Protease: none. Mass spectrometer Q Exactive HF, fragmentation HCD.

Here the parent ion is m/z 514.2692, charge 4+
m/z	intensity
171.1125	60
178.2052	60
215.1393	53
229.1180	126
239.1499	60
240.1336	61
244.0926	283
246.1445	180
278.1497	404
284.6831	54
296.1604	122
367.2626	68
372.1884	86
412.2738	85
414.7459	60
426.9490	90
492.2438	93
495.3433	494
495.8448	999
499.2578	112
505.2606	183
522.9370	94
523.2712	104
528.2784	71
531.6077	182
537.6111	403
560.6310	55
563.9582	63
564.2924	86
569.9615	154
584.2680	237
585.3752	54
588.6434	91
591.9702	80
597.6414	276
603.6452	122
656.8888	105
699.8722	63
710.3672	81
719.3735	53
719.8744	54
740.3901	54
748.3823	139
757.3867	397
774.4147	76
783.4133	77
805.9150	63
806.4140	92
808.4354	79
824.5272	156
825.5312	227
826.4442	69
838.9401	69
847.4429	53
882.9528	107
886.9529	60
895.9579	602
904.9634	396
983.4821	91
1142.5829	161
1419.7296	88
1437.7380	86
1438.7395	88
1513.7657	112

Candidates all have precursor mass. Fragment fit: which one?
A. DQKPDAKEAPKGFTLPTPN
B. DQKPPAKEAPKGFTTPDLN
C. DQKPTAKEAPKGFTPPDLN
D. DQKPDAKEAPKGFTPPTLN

Option D: DQKPDAKEAPKGFTPPTLN.

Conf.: 99%
Identified fragments: y2 246.14 | b2 244.09 | b3 372.19 | b5 584.27 | b9 983.48 | b9 2+ 492.24 | b14 1513.77 | b14 2+ 757.39 | b14 3+ 505.26 | b15 2+ 805.92 | b15 3+ 537.61 | b16 3+ 569.96 | b17 2+ 904.96 | b17 3+ 603.65 | y2-NH3 229.12 | b14-H2O 2+ 748.38 | b17-H2O 2+ 895.96 | internal-TPP-H2O 278.15 | internal-TPP 296.16 | b15 2+ 13C 806.41